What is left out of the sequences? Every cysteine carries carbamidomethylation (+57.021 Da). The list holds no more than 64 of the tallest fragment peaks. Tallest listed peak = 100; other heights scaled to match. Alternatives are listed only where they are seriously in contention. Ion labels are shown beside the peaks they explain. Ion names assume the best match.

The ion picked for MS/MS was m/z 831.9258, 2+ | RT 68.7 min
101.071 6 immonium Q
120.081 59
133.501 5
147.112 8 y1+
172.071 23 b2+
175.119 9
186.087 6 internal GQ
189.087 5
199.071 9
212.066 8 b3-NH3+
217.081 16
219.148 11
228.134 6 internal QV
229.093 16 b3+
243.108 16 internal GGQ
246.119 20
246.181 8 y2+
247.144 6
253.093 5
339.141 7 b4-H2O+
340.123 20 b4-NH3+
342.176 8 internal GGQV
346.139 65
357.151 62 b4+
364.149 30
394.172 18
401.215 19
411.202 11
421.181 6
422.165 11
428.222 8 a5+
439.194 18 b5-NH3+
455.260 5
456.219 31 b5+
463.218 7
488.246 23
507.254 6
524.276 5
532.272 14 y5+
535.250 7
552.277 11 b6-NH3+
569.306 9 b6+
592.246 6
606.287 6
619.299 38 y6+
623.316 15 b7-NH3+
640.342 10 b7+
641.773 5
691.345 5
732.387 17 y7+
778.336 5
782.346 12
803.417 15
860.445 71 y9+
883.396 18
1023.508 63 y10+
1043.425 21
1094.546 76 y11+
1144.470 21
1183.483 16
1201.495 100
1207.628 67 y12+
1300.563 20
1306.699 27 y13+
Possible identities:
* NGGQVLAYGALSGNDVK: 99%
Mods: none | Matched intensity: 52% | Cleavages seen: 12 of 16 | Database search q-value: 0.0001 | Neutral mass: 1661.837 Da | Residues the ladder does not order: N1-G2, G9-A10, G13-D15

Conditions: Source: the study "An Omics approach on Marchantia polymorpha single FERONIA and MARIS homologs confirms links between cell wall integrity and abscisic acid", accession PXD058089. Taxon: Marchantia polymorpha. Thalli with rhizoids ground, urea/DTT extraction, chloroform-methanol precipitation, trypsin digest; pooled library SCX StageTip fractionation; EASY-nLC 1200 C18 nanoLC, Q Exactive Plus, data-dependent Top15 HCD. The sample: run type: fraction series; material: thallus with rhizoids; pooled conditions: Tak-1, Tak-2, Mpfer-1, Mpmri-1; extract: strong cation exchange fractionation; fraction: SCX fraction 5. Cleaved with trypsin. MS2 spectra: HCD, acquired on Q Exactive Plus.